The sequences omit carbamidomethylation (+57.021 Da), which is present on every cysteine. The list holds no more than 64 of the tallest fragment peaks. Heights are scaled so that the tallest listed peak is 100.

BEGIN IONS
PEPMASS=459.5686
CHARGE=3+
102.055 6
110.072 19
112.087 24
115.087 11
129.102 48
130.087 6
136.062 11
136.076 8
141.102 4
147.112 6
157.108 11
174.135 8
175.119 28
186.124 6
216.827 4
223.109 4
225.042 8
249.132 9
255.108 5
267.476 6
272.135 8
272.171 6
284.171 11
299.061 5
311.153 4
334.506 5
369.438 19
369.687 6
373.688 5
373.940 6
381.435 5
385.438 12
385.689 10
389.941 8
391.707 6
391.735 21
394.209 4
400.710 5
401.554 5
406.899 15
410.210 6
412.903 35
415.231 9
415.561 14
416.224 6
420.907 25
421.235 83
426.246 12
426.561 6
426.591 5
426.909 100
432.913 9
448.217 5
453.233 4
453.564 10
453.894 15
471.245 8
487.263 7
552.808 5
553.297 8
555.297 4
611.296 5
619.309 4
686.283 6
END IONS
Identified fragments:
426.909  parent-H3PO4+++
175.119  y_1
112.087  imm. R-NH3
391.735  y_7++
453.894  parent-NH3+++
426.246  y_8-H3PO4++
157.108  y_1-H2O
453.564  parent-H2O+++
249.132  b_4-H3PO4++
272.135  b_2
272.171  y_2
416.224  y_4
255.108  b_2-NH3
552.808  b_10-H3PO4++
555.297  y_5-NH3
Leading candidate: RDRS[+79.9663]PIRGSPR - high, 99%
Chemical formula: C52H94N23O19P; Error: +0.4 ppm; Share of listed intensity explained: 33%; Bonds covered: 5 of 10; Protein: Nuclear receptor coactivator 5 (NCOA5, Q9HCD5); Protein positions: 26-36; Protein's organism: Homo sapiens; Neutral mass: 1375.684 Da

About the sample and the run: Derived from Homo sapiens. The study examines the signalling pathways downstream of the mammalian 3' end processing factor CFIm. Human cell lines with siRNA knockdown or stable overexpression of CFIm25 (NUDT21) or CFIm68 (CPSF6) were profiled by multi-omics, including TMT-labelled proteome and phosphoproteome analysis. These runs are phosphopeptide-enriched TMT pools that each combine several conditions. Sample conditions: material: cultured cells (cell line). Data acquired on Q Exactive HF.